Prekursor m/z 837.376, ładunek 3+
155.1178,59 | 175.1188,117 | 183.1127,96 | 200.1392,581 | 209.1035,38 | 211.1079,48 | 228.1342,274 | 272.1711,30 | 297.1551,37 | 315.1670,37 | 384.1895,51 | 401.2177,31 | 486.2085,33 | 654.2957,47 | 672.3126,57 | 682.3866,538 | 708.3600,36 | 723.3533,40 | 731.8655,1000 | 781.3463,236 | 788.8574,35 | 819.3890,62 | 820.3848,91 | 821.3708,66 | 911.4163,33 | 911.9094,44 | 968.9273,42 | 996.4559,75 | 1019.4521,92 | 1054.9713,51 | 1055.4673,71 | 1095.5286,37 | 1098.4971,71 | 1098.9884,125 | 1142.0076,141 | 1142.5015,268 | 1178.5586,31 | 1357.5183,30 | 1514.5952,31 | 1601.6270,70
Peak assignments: 175.12 y1, 401.22 y3, 682.39 y6, 731.87 y13²⁺, 911.42 y16²⁺, 968.93 y17²⁺, 1019.45 y18²⁺, 1054.97 y19²⁺, 1098.50 y20²⁺, 1142.01 y21²⁺, 228.13 b2, 315.17 b3, 1055.47 b20²⁺, 723.35 y13-NH3²⁺, 211.11 b2-NH3, 297.16 b3-H2O, 384.19 b4-H2O, 200.14 a2, 1142.50 y21²⁺ iso1
Best hit: NLSSATDDEDPPARDEDPLAPER [90%]
PTMs: none; Formula: C102H160N30O44; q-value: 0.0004; Organism: Bos taurus; Neutral mass: 2509.106 Da; Order not shown by the fragments: N1-L2, D8-D10, P11-D17, P18-A20, P21-E22

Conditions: The sample derives from Bos taurus. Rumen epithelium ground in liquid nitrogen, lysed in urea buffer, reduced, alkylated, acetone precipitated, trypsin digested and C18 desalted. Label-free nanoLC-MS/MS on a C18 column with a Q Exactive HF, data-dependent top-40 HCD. Protein digestion was performed with trypsin. Instrument: Q Exactive HF, HCD.